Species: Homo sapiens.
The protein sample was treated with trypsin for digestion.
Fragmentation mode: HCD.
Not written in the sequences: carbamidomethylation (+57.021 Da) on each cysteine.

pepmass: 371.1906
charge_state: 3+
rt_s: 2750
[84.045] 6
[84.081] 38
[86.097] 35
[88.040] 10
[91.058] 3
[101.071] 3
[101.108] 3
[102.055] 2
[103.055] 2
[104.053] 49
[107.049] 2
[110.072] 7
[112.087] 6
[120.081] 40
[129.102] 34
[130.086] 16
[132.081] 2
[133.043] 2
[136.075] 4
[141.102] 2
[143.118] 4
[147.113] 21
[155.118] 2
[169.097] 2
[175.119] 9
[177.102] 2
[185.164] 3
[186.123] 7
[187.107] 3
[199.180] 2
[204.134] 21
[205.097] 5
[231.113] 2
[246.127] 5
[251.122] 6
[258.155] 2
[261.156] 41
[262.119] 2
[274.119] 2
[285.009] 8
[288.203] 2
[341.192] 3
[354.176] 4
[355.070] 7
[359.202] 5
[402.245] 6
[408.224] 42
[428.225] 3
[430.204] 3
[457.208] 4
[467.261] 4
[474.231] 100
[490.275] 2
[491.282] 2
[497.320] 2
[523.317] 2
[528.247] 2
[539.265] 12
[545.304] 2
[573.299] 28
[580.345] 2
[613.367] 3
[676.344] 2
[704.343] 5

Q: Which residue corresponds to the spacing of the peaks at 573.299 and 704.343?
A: Observed difference: 131.044. Matching residue: methionine (M). Residue mass: 131.040.

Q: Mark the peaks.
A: immonium K-NH3 (84.081); immonium D (88.040); immonium K (101.108); immonium M (104.053); immonium R-NH3 (112.087); immonium F (120.081); y1-H2O (129.102); y1-NH3 (130.086); y1 (147.113); int(FG-CO) (177.102); y2-H2O (186.123); y2-NH3 (187.107); y2 (204.134); int(FG) (205.097); b2 (258.155); y3 (261.156); int(FGG) (262.119); b3-H2O (341.192); b3 (359.202); y4 (408.224); b4-NH3 (457.208); b4 (474.231); y5 (539.265); a5 (545.304); b5 (573.299); a6 (676.344); b6 (704.343)

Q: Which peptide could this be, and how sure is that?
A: RTTDVMFGGK, firm

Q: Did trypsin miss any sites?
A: The sequence shows 1: after R1.

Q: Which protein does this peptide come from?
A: S-adenosylhomocysteine hydrolase-like protein 1 (AHCYL1, O43865), residues 303 to 312.

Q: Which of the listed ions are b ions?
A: b2, b3, b4, b5 and b6.

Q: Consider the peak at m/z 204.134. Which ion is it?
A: Identity of m/z 204.134: y2 - the last 2 residues (GK), charge 1+.